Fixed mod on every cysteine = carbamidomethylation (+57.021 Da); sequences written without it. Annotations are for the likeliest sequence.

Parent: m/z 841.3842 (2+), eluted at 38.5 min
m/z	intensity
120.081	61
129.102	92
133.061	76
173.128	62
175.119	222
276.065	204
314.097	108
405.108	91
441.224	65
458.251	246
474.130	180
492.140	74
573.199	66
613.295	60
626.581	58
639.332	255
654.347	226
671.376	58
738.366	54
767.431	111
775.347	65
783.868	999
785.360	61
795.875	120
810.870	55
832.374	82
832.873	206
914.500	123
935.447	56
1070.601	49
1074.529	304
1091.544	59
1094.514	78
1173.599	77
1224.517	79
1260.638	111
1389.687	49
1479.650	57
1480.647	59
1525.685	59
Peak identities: y1 +R = 175.119, y3 +PW = 458.251, y5 +GR = 671.376, y10²⁺ = 639.332, y12²⁺ +CE = 783.868, b2 +DC = 276.065, b3 +E = 405.108, b4 +S = 492.140, b10 = 1224.517, y3-NH3 = 441.224, y5-NH3 = 654.347, y6-NH3 = 767.431, y7-NH3 = 914.500, y8-NH3 = 1074.529, y9-NH3 = 1173.599, y10-NH3 = 1260.638, b4-H2O = 474.130, b5-H2O = 573.199, precursor-H2O²⁺ = 832.374, precursor-NH3²⁺ = 832.873, F immonium = 120.081
Potential peptides:
- DCESVCFIGRPWR | almost certain, 99%
Mods: only the fixed ones; Calculated mass: 1680.7501 Da; Intensity explained: 75%; Bonds covered: 7 of 12; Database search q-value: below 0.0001; From protein: General transcription factor 3C polypeptide 1 (GTF3C1, Q12789); Organism: Homo sapiens; Neutral mass: 1680.754 Da; Residues whose order the peaks leave open: V5-I8, G9-R10, P11-W12

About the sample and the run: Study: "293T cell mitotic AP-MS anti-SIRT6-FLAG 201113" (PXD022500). The origin of the sample is Homo sapiens. The study asks how SIRT6 and the anaphase-promoting complex (APC/C) regulate each other during mitosis. HEK293T cells stably expressing FLAG-tagged SIRT6 or an empty vector were arrested in mitosis with paclitaxel, and anti-FLAG immunoprecipitates were analysed by affinity purification mass spectrometry to find SIRT6 interaction partners. Conditions of this sample: strain: HEK293T; material: cells; treatment: paclitaxel (mitotic arrest); time: mitosis; medium: DMEM with 10% fetal bovine serum; extract: anti-FLAG immunoprecipitation, in-gel digest. Protein cleavage by trypsin. Run on Q Exactive HF, fragmented with HCD.